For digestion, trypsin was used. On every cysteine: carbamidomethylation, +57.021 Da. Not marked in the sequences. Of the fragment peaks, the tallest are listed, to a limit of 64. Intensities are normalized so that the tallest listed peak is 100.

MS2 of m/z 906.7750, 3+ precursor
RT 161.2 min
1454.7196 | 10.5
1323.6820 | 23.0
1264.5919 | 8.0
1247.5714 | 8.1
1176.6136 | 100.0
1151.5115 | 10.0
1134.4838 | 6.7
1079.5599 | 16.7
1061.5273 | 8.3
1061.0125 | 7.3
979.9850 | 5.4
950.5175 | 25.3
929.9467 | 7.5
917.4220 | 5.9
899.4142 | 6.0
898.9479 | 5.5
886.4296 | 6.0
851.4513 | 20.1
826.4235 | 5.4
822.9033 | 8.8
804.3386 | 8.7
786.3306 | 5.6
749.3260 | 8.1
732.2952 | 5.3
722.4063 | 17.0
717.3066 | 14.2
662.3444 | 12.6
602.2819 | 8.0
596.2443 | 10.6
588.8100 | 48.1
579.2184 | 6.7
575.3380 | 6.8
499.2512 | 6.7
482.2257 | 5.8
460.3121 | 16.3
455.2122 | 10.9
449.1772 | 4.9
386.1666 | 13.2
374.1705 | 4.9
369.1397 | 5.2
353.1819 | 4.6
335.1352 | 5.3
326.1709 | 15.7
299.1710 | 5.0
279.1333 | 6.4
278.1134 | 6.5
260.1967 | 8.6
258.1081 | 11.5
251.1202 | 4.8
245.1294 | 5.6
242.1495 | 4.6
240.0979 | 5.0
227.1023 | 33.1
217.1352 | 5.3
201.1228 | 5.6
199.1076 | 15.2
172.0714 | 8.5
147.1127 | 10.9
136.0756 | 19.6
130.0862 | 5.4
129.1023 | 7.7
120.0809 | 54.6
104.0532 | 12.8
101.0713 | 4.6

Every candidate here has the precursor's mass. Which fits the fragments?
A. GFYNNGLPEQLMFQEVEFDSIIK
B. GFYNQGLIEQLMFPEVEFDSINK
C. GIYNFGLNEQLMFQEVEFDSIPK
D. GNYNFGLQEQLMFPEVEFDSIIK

D, namely GNYNFGLQEQLMFPEVEFDSIIK. How many b and y ions does each candidate match? 9 for A, 1 for B, 1 for C and 19 for D.

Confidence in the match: 0.99
Annotated peaks: {"y1": 147.1127, "y2": 260.1967, "y4": 460.3121, "y5": 575.3380, "y6": 722.4063, "y7": 851.4513, "y8": 950.5175, "y9": 1079.5599, "y10": 1176.6136, "y10++": 588.8100, "y11": 1323.6820, "y11++": 662.3444, "y12": 1454.7196, "b2": 172.0714, "b3": 335.1352, "b4": 449.1772, "b5": 596.2443, "b10": 1151.5115, "b11": 1264.5919, "y1-H2O": 129.1023, "y1-NH3": 130.0862, "b5-NH3": 579.2184, "b7-NH3": 749.3260, "b10-NH3": 1134.4838, "b11-NH3": 1247.5714, "internal PE-CO": 199.1076, "internal SI": 201.1228, "internal LM-CO": 217.1352, "internal PE": 227.1023, "internal QE-H2O": 240.0979, "internal LQ": 242.1495, "internal LM": 245.1294, "internal QE": 258.1081, "internal NY": 278.1134, "internal GLQ": 299.1710, "internal PEV": 326.1709, "internal FPE": 374.1705, "internal QEQ": 386.1666, "internal PEVE": 455.2122, "internal LQEQ": 499.2512, "internal PEVEF": 602.2819, "internal PEVEFD": 717.3066, "imm. Q": 101.0713, "imm. M": 104.0532, "imm. F": 120.0809, "imm. Y": 136.0756}